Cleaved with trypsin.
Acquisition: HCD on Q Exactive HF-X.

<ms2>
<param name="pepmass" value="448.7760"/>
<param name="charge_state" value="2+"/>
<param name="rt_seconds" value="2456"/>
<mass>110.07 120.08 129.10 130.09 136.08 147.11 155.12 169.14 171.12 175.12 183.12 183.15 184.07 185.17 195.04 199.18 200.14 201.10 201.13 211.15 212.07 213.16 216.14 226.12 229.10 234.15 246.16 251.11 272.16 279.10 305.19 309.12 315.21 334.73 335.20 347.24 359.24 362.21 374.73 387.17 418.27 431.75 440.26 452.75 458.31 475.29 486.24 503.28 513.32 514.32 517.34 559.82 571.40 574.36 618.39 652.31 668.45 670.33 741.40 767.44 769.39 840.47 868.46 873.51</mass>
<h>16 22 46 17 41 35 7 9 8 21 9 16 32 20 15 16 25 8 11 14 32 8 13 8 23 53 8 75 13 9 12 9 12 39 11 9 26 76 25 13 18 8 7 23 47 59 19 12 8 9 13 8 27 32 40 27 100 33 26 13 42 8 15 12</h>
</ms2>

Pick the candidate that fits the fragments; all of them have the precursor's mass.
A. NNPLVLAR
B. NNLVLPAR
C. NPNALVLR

Answer: A
b and y ions that find a matching peak: 8 for A, 5 for B and 2 for C.

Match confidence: 99%
Peak labels: y1 (175.12), y2 (246.16), y3 (359.24), y4 (458.31), y5 (571.40), y6 (668.45), y6^2 (334.73), b2 (229.10), b2-NH3 (212.07), b3-NH3 (309.12), a2 (201.10), prec-NH3^2 (440.26)